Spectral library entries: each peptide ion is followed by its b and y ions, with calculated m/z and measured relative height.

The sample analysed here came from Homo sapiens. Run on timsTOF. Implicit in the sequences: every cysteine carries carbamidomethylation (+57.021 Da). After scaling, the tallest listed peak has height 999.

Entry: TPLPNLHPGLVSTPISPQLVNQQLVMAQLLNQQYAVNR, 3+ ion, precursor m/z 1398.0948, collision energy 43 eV
459.267 361 y4
622.331 537 y5
750.389 999 y6
982.054 481 b19(2+)
992.491 805 y8
1105.575 351 y9
1218.659 490 y10
1322.745 592 b25(2+)
1327.737 250 b13
1424.790 814 b14
1548.795 472 y13

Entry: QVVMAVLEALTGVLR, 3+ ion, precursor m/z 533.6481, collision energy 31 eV
228.134 456 b2
288.203 609 y2
387.271 318 y3
444.293 999 y4
458.243 318 b4
529.280 637 b5
545.341 357 y5
628.349 296 b6
658.425 555 y6
729.462 467 y7
741.433 247 b7
858.504 274 y8
971.588 181 y9

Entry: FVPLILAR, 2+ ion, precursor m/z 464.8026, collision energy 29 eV
246.156 137 y2
247.144 129 b2
359.240 115 y3
472.324 821 y4
585.408 387 y5
682.461 999 y6
683.449 106 b6

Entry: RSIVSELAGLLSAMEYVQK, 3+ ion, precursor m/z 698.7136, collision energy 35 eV
457.259 999 b9(2+)
613.859 992 b12(2+)
666.346 315 y5
672.367 593 b6
779.419 668 b15(2+)
785.452 383 b7
797.386 699 y6
868.423 346 y7
913.510 834 b9
955.455 390 y8
1026.594 984 b10
1068.539 421 y9
1139.678 278 b11
1181.623 270 y10